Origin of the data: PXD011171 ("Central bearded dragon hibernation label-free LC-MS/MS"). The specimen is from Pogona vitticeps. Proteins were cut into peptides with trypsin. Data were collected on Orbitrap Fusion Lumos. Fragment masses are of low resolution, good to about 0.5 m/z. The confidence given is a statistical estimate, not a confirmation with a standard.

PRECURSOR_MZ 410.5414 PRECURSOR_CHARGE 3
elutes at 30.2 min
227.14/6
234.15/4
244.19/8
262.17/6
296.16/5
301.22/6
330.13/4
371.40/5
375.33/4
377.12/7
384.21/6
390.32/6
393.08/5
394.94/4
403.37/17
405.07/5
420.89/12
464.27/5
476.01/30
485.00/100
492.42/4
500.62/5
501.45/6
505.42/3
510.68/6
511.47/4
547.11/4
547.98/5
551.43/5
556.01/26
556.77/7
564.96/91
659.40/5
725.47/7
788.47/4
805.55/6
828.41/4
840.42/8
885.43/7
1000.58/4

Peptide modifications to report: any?
Yes. To be listed: carbamidomethylation on C2.

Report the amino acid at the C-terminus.
Residue: lysine (K).

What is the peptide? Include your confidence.
TC[+57.0215]YGRKYGPK
Chance of being right: 0.99

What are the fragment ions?
| m/z | ion |
|---|---|
| 227.14 | y2-NH3 |
| 234.15 | a2 |
| 262.17 | b2 |
| 301.22 | y3 |
| 403.37 | y7^2 |
| 476.01 | y8-H2O^2 |
| 485.00 | y8^2 |
| 556.01 | y9-H2O^2 |
| 564.96 | y9^2 |
| 805.55 | y7 |

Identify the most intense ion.
Assignment for m/z 485.00: y8^2, i.e. the last 8 residues (YGRKYGPK), charge 2+.

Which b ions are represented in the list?
b2.

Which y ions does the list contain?
y3, y7, y8 and y9.